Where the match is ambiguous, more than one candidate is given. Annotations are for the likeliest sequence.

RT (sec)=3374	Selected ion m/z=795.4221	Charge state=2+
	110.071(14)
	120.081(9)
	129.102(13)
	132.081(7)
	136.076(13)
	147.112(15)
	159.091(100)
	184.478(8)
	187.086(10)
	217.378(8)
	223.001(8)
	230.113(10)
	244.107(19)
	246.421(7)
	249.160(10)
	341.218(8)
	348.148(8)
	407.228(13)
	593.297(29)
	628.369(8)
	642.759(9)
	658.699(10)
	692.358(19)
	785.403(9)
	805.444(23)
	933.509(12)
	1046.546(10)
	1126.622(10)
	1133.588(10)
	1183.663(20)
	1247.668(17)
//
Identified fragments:
  129.102 a2+
  147.112 y1+
  159.091 imm W
  244.107 internal-GW
  341.218 internal-QLV
  407.228 y3+
  593.297 y5+
  628.369 y6-CH4SO+
  692.358 y6+
  785.403 b8+
  805.444 y7+
  933.509 y8+
  1183.663 y12-CH4SO+
  1247.668 y12+
Possible peptides:
  VGWGGSLQLVADM[Oxidation]IK [0.99]
PTMs: oxidation on M13
Formula: C71H116N18O21S
Calculated monoisotopic mass: 1588.8283 Da
Intensity explained: 66%
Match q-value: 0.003
Neutral mass: 1588.830 Da
Residues the ladder does not order: V1-W3, G4-L7, A11-D12, M13-I14

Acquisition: For digestion, trypsin was used. Precursors were fragmented using HCD; instrument: Q Exactive.